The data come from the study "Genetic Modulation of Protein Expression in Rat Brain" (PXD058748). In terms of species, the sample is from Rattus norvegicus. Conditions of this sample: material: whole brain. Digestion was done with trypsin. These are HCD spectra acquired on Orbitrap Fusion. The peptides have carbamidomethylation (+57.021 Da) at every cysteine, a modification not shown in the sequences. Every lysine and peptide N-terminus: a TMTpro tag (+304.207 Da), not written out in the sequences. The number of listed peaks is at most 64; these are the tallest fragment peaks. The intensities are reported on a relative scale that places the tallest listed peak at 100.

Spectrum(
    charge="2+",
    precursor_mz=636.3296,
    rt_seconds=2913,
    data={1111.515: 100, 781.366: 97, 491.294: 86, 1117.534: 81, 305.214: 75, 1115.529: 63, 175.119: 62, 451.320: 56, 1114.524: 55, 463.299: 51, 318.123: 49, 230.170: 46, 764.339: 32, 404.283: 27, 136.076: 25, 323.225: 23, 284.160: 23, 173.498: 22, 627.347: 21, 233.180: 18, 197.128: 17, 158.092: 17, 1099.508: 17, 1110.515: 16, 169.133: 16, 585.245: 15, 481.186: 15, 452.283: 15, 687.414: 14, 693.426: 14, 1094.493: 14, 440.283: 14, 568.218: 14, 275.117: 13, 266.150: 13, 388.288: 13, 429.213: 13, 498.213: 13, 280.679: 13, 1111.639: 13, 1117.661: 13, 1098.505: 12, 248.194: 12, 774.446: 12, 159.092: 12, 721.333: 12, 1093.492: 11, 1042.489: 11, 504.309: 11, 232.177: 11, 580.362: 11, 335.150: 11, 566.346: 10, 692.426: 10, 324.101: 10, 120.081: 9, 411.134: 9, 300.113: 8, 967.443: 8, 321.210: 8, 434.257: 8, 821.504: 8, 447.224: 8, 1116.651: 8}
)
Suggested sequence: WPVSYCR (98%)
PTMs: only the fixed ones
Formula: C52[13C]7H87N13[15N]2O14S
Share of listed intensity explained: 42%
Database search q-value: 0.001
Protein's organism: Rattus norvegicus
Order taken from the database: P2-V3
Fragment matches: 175.119 y1 +R; 335.150 y2 +C; 498.213 y3 +Y; 585.245 y4 +S; 781.366 y6 +PV; 491.294 b1 +W; 687.414 b3 +PV; 774.446 b4 +S; 158.092 y1-NH3; 318.123 y2-NH3; 481.186 y3-NH3; 568.218 y4-NH3; 764.339 y6-NH3; 463.299 a1; 266.150 PVS-H2O internal; 284.160 PVS internal; 411.134 SYC internal; 447.224 PVSY internal; 136.076 immonium Y; 159.092 immonium W; 305.214 cleaved tag